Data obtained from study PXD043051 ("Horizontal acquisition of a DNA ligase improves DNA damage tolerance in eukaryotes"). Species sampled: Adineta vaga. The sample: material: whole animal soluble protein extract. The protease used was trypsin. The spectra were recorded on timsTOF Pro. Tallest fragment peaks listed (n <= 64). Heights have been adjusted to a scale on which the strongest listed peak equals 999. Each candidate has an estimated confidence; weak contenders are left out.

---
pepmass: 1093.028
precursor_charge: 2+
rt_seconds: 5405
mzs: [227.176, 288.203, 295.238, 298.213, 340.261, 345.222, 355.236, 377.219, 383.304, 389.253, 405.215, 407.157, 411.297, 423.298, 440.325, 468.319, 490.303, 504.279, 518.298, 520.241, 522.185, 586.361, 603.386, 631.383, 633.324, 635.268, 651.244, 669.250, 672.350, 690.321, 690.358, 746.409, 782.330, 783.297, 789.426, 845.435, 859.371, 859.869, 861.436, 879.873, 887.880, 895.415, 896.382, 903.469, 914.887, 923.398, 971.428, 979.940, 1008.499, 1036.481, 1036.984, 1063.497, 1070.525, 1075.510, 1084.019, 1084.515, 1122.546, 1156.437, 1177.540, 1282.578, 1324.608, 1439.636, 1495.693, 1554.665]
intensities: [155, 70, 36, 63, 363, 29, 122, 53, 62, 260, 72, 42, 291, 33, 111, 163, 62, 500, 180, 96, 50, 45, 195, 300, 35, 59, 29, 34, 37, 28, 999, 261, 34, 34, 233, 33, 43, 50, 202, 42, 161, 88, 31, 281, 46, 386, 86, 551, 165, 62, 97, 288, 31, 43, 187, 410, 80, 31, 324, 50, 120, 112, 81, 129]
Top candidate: LLLAGYDDFNC[Carbamidomethyl]NVWDTLR
Chance of being right: 0.99
Close rivals: none close
Modified residues: carbamidomethylation on C11
Molecular formula: C98H145N25O30S
Monoisotopic mass: 2184.0310 Da
Backbone bonds with an ion: 16 of 17
Neutral mass: 2184.041 Da
Order not fixed by the main ion series: L17-R18
Peak annotations:
y2: 288.203
y3: 389.253
y4: 504.279
y5: 690.358
y6: 789.426
y7: 903.469
y8: 1063.497
y9: 1177.540
y10: 1324.608
y11: 1439.636
y12: 1554.665
y13++: 859.371
y14++: 887.880
y15++: 923.398
y16++: 979.940
y17++: 1036.481
b2: 227.176
b3: 340.261
b4: 411.297
b5: 468.319
b6: 631.383
b7: 746.409
b8: 861.436
b9: 1008.499
b10: 1122.546
b11: 1282.578
b13: 1495.693
y5-H2O: 672.350
y15-NH3++: 914.887
y16-NH3++: 971.428
a4: 383.304
a5: 440.325
a6: 603.386
prec-H2O++: 1084.019
prec-NH3++: 1084.515
int(LLA): 298.213
int(LLAG): 355.236
int(LAGY): 405.215
int(AGYD): 407.157
y13++ isotope: 859.869
y17++ isotope: 1036.984